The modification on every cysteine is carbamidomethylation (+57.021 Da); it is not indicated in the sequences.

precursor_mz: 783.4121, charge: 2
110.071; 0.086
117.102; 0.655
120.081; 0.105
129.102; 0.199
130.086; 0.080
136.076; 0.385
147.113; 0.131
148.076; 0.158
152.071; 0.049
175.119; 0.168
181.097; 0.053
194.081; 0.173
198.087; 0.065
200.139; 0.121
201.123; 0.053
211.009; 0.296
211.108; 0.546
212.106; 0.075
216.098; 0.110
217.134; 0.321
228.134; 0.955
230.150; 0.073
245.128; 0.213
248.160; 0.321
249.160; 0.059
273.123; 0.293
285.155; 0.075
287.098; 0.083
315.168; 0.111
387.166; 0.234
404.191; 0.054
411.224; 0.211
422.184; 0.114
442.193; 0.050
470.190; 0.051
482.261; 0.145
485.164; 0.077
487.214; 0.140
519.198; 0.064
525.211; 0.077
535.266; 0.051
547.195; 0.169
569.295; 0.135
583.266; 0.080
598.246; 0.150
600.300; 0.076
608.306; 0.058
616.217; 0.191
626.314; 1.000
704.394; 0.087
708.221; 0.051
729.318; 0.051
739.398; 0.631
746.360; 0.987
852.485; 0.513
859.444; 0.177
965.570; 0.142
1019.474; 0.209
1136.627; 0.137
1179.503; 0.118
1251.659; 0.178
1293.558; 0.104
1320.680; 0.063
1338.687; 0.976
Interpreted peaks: 129.102 -> y1-18 | 130.086 -> y1-17 | 136.076 -> imm Y | 147.113 -> y1 | 198.087 -> int(QS-18) | 200.139 -> a2 | 211.108 -> b2-17 | 216.098 -> int(QS) | 228.134 -> b2 | 230.150 -> y2-18 | 248.160 -> y2 | 285.155 -> int(GNL) | 287.098 -> int(N[+0.9840]GN) | 315.168 -> b3 | 411.224 -> y3 | 470.190 -> b5-17 | 482.261 -> y4 | 487.214 -> b5 | 569.295 -> y5 | 608.306 -> y6-18 | 626.314 -> y6 | 739.398 -> y7 | 852.485 -> y8 | 965.570 -> y9 | 1136.627 -> y11 | 1251.659 -> y12 | 1320.680 -> y13-18 | 1338.687 -> y13
Rank 1: VQSN[+0.9840]GNLLIGSAYTK
Confidence: secure
Mods: deamidation on N4 | Formula: C68H112N18O24 | Calculated monoisotopic mass: 1564.8097 Da | Backbone bonds with an ion: 13 of 14 | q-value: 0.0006 | Protein match: Transcriptional regulator AbrB (Synpcc7942_1969, Q31LS0) | Residues: 78-92 | Stretches of unproven order: V1-Q2

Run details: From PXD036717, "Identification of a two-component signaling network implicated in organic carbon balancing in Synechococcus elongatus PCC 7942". The sample comes from Synechococcus elongatus PCC 7942 = FACHB-805. Recorded for this sample: strain: PCC 7942; material: cells; genotype: sucrose export strain (CscB-SPS); extract: streptavidin-enriched biotinylated proteins; comparison: RpaA-APEX2 bait versus parent strain without fusion. Proteins were cut into peptides with trypsin. Instrument of acquisition: Q Exactive. Where isotope peaks gave a fragment's charge, it was converted to its singly charged m/z.